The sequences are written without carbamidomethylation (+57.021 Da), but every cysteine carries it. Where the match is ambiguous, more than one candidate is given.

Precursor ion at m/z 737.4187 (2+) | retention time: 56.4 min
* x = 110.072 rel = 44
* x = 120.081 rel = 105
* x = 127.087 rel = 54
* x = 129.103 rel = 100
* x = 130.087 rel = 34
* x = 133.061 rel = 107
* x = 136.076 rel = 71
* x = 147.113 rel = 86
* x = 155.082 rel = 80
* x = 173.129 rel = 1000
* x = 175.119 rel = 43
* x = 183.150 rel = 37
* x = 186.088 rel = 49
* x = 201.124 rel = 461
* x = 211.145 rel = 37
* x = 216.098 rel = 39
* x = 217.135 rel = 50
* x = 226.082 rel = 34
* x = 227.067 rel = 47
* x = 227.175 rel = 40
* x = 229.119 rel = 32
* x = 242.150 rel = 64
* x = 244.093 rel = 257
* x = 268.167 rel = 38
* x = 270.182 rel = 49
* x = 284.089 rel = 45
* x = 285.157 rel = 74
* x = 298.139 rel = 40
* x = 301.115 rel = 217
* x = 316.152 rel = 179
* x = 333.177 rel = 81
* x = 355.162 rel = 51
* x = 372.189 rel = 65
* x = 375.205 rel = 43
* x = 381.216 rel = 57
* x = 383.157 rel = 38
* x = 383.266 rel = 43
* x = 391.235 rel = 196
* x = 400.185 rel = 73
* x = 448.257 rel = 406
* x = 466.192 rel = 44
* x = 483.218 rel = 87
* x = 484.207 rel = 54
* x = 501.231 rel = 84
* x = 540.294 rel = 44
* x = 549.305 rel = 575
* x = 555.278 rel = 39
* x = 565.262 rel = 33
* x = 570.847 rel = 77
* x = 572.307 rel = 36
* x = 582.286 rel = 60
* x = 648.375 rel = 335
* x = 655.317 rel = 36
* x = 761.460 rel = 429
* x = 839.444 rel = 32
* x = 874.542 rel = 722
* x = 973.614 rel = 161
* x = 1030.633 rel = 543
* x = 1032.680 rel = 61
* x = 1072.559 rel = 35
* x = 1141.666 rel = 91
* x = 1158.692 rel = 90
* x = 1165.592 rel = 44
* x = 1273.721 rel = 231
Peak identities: y(1) at 147.113; y(3) at 391.235; y(4) at 448.257; y(5) at 549.305; y(6) at 648.375; y(7) at 761.460; y(8) at 874.542; y(9) at 973.614; y(10) at 1030.633; y(11) at 1158.692; y(12) at 1273.721; b(2) at 201.124; b(3) at 316.152; b(5) at 501.231; y(1)-H2O at 129.103; y(1)-NH3 at 130.087; y(11)-NH3 at 1141.666; y(11)-H2O²⁺ at 570.847; b(3)-H2O at 298.139; b(5)-H2O at 483.218; b(5)-NH3 at 484.207; b(6)-H2O at 582.286; a(2) at 173.129; internal-GP-CO at 127.087; internal-GP at 155.082; internal-QG at 186.088; internal-DQ-CO at 216.098; internal-LL at 227.175; internal-LD at 229.119; internal-DQ at 244.093; internal-GVL at 270.182; internal-QGV at 285.157; internal-DQG at 301.115; internal-GVLL at 383.266; internal-DQGV at 400.185; immonium F at 120.081
Best hit: SLDQGVLLVTGPFK - confident, 99%
Elemental formula: C68H112N16O20 | Error: -0.7 ppm | Intensity explained: 84% | Bond coverage: 11 of 13 | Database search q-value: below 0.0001 | Protein match: 60S ribosomal protein L6 (FUG_LOCUS257870, A0A2H3GA00) | Neutral mass: 1472.823 Da | Order taken from the database: S1-L2, P12-F13

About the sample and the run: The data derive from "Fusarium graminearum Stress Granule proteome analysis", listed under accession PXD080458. The sample comes from Fusarium graminearum. Experimental condition: extract: stress granule-enriched fraction. Cleavage enzyme: trypsin. The mass spectrometer was Q Exactive.